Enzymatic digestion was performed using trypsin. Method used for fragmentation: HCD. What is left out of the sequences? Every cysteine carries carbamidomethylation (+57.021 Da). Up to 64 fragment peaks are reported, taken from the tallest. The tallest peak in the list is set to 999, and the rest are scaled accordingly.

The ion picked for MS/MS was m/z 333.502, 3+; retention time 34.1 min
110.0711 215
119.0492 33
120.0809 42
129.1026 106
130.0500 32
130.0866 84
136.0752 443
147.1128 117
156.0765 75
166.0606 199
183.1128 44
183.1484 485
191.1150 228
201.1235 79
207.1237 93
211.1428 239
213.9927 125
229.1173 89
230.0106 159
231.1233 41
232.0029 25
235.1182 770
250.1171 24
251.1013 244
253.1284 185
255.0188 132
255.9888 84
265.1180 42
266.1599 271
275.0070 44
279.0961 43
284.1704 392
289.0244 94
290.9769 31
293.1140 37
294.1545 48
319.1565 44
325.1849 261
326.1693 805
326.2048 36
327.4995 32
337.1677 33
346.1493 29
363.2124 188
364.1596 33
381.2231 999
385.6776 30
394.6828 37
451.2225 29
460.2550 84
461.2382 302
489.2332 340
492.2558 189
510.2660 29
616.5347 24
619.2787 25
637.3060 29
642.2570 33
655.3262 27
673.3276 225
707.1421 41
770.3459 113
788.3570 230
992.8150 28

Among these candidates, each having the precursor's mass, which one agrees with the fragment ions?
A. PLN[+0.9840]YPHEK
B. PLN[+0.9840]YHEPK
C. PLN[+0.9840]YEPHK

C, which is PLN[+0.9840]YEPHK. b and y ions matched to peaks: 10 for A, 10 for B and 13 for C.

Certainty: confident
Peaks accounted for:
Imm-H: 110.0711
y(1)-H2O: 129.1026
y(1)-NH3: 130.0866
Imm-Y: 136.0752
y(1): 147.1128
a(2): 183.1484
y(3)^2+: 191.1150
internal-LN[+0.9840]-CO: 201.1235
internal-PH-CO: 207.1237
b(2): 211.1428
internal-LN[+0.9840]: 229.1173
internal-PH: 235.1182
internal-N[+0.9840]Y-CO: 251.1013
internal-YE-CO: 265.1180
y(2)-H2O: 266.1599
internal-N[+0.9840]Y: 279.0961
y(2): 284.1704
internal-YE: 293.1140
b(3): 326.1693
precursor-H2O^3+: 327.4995
y(5)^2+: 337.1677
internal-EPH-H2O: 346.1493
y(3)-H2O: 363.2124
internal-EPH: 364.1596
y(3): 381.2231
y(6)-H2O^2+: 385.6776
y(6)^2+: 394.6828
y(7)^2+: 451.2225
a(4): 461.2382
b(4): 489.2332
y(4)-H2O: 492.2558
y(4): 510.2660
y(5): 673.3276
y(6)-H2O: 770.3459
y(6): 788.3570